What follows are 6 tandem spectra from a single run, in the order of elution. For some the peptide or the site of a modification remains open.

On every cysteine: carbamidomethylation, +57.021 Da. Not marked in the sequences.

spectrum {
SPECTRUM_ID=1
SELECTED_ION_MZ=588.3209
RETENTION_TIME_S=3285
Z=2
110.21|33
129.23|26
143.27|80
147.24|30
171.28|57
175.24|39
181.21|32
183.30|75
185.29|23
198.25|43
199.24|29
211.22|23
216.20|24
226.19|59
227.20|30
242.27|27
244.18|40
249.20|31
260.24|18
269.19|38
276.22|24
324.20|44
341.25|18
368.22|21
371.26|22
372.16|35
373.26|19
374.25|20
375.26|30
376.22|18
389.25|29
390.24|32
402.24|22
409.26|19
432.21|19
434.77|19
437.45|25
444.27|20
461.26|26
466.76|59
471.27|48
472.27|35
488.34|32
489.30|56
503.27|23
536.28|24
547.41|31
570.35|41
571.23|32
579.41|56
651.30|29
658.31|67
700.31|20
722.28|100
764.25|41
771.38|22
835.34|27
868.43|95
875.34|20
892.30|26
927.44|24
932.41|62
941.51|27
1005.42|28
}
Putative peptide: AVLQEM(+15.99)DLLK (firm, 99%)
Modifications: oxidation on M6
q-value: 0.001
Peak assignments:
147.24	y1
260.24	y2
488.34	y4
764.25	y6
892.30	y7
1005.42	y8
503.27	y8^2
171.28	b2
129.23	y1-H2O
242.27	y2-H2O
875.34	y7-NH3
143.27	a2
579.41	precursor-H2O^2

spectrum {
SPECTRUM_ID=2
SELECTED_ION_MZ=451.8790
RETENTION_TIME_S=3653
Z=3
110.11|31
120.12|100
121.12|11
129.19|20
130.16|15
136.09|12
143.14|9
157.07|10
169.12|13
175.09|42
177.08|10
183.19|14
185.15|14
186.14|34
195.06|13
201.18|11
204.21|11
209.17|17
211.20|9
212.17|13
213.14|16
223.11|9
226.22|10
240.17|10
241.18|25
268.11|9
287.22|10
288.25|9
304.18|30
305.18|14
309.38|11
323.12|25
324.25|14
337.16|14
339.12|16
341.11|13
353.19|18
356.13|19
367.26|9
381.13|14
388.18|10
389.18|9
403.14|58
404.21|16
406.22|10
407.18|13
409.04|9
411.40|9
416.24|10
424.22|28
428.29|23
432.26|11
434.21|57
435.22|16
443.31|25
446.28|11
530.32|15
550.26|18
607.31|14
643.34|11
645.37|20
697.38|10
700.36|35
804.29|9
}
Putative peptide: FAHFDEGFVER (firm, 99%)
Modifications: none
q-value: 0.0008
Peak assignments:
175.09	y1
550.26	y4
607.31	y5
356.13	b3
804.29	b7
157.07	y1-H2O
304.18	y2 or y5^2
110.11	Imm-H
120.12	Imm-F

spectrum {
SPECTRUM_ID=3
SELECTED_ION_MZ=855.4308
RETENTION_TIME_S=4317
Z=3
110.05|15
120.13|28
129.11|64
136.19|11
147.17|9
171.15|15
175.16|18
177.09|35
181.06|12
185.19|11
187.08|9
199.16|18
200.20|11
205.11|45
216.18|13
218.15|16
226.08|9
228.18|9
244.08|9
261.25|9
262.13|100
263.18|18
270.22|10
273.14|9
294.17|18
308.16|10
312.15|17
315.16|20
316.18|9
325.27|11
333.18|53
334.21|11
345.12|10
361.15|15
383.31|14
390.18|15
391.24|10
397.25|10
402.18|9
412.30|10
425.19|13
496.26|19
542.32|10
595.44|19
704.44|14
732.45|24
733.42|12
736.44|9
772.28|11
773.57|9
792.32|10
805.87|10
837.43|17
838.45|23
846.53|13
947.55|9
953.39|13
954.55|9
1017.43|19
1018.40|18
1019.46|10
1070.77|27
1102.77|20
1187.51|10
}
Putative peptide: GFGVPTLIAVHPENDPQGEGM(+15.99)AIAK (good, 90%)
Modifications: oxidation on M21
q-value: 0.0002
Peak assignments:
147.17	y1
218.15	y2
402.18	y4
792.32	y8
1017.43	y10
805.87	y15^2
1102.77	y21^2
205.11	b2
262.13	b3
361.15	b4
595.44	b12^2
129.11	y1-H2O
187.08	b2-H2O
244.08	b3-H2O
838.45	b9-H2O
177.09	a2
333.18	a4
110.05	Imm-H
120.13	Imm-F

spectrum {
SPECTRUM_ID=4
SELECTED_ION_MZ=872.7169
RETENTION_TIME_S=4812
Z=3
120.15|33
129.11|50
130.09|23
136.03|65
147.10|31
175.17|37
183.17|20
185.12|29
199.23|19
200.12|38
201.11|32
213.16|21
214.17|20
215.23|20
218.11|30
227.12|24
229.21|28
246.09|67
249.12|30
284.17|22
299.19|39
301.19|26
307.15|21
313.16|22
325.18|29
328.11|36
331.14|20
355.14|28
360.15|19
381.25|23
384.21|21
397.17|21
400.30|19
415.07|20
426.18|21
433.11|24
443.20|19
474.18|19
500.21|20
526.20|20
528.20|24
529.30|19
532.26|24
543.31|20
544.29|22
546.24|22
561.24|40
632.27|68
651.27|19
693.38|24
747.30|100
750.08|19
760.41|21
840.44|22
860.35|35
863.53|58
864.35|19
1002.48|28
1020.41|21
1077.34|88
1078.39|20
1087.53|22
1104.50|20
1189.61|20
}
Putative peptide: EFSSISSM(+15.99)YTNYLGCIDASNQGR (good, 90%)
Modifications: oxidation on M8
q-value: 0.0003
Organism: Salmonella phage
Peak assignments:
175.17	y1
360.15	y3
474.18	y4
561.24	y5
632.27	y6
747.30	y7
860.35	y8
1020.41	y9
1077.34	y10
651.27	b6
433.11	b4-H2O
546.24	b5-H2O
249.12	a2
120.15	Imm-F
136.03	Imm-Y
1078.39	y10+i

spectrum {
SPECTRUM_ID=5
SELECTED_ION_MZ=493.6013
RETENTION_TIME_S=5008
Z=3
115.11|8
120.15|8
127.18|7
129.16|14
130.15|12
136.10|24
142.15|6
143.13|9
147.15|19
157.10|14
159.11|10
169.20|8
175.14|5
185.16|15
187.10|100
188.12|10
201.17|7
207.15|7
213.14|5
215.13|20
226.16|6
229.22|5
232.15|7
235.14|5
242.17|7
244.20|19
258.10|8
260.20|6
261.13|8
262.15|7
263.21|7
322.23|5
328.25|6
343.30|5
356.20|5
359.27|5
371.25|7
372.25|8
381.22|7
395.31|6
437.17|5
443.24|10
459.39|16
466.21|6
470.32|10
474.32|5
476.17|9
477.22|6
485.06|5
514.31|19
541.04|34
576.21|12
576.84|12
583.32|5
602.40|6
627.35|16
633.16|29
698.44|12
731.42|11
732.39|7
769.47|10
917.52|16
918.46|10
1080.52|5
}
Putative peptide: DVLAYWEKDVIK (firm, 99%)
Modifications: none
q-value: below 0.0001
Organism: Salmonella phage
Peak assignments:
147.15	y1
260.20	y2
359.27	y3
474.32	y4
602.40	y5
731.42	y6
917.52	y7
459.39	y7^2
1080.52	y8
541.04	y8^2
576.21	y9^2
633.16	y10^2
215.13	b2
328.25	b3
129.16	y1-H2O
242.17	y2-H2O
381.22	b4-H2O
187.10	a2
371.25	a4
136.10	Imm-Y
159.11	Imm-W
918.46	y7+i

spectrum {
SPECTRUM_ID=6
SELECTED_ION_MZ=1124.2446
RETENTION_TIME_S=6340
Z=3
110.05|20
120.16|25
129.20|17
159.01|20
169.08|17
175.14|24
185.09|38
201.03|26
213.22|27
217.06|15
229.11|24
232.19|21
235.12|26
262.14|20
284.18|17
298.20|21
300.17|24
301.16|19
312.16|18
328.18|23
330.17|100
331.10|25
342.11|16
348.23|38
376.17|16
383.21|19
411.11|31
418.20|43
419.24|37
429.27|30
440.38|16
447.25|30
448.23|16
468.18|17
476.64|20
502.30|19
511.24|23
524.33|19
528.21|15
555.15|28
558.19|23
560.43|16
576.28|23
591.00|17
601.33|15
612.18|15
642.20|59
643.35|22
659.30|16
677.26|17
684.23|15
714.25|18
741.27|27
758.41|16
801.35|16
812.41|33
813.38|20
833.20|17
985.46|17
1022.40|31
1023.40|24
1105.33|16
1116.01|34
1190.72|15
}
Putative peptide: FSLVEVTQSPSLLLQGM(+15.99)VGSQMPIAVSHGEGR (tentative, 45%); else FSLVEVTQSPSLLLQGMVGSQM(+15.99)PIAVSHGEGR (tentative, 40%)
Too few site-determining ions to place the modification firmly.
Peak assignments (best match):
175.14	y1
232.19	y2
418.20	y4
555.15	y5
642.20	y6
741.27	y7
812.41	y8
1022.40	y10
985.46	y19^2
1190.72	y23^2
235.12	b2
348.23	b3
447.25	b4
576.28	b5
217.06	b2-H2O
330.17	b3-H2O
429.27	b4-H2O
758.41	b7-H2O
558.19	y16^3 or b5-H2O
110.05	Imm-H
120.16	Imm-F
643.35	y6+i
813.38	y8+i
1023.40	y10+i

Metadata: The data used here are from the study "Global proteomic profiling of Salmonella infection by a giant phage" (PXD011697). Sample origin: Salmonella phage SPN3US. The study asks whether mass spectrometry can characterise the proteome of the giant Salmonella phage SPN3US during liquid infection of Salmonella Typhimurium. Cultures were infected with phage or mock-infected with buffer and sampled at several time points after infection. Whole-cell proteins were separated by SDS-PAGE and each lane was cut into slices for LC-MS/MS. Conditions of this sample: material: cells; medium: M9CA medium with glucose. Cleavage enzyme: trypsin. MS/MS acquired on Orbitrap Fusion Lumos. MS2 resolution: low (0.5 m/z tolerance).